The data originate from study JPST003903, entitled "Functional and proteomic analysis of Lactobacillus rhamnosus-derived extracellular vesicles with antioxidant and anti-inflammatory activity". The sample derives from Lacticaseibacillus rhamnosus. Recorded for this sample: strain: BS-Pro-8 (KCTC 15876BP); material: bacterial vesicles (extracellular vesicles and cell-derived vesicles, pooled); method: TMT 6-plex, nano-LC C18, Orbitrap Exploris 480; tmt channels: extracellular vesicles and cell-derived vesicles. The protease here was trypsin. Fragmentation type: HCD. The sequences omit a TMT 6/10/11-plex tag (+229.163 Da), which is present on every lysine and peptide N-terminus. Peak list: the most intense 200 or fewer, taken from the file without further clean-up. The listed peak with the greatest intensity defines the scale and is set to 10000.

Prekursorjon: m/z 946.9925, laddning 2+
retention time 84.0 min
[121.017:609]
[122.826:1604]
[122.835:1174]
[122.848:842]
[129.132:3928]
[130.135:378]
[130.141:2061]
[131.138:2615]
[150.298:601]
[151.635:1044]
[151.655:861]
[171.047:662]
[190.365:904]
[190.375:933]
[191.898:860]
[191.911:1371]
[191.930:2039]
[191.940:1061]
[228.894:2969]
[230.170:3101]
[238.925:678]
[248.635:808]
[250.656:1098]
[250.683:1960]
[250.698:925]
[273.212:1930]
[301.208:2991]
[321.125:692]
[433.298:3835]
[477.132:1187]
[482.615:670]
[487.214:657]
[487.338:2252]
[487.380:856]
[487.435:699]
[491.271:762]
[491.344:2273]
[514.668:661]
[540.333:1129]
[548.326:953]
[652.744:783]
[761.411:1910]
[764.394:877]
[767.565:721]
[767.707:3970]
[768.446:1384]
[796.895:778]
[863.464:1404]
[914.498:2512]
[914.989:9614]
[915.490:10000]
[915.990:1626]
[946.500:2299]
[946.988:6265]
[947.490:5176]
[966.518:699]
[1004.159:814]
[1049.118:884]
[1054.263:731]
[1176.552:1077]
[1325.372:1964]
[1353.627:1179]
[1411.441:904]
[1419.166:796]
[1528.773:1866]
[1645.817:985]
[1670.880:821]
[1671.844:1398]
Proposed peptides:
* APAALN(deam)M(ox)DVTDDGK, probability 95%
Modifications: deamidation on N6 and oxidation on M7 | Calculated mass: 1891.9603 Da | Error: +5.4 ppm | Intensity explained: 53% | Bond coverage: 7 of 13 | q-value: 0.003 | Species: Lacticaseibacillus rhamnosus | Order taken from the database: P2-A4, L5-N6, M7-D8, T10-D11, G13-K14
Annotation: {"915.490": "precursor-CH4SO++ isotope", "914.989": "precursor-CH4SO++", "946.988": "precursor++", "947.490": "precursor++ isotope", "129.132": "reporter", "433.298": "y2", "230.170": "intact tag", "301.208": "b1", "131.138": "reporter", "130.141": "reporter", "273.212": "a1", "1528.773": "y13-CH4SO", "915.990": "precursor-CH4SO++ 2nd isotope", "863.464": "y6", "768.446": "b6", "1353.627": "y10", "540.333": "b4", "1176.552": "y9-CH4SO", "548.326": "y3", "764.394": "y5", "796.895": "y13++", "130.135": "reporter"}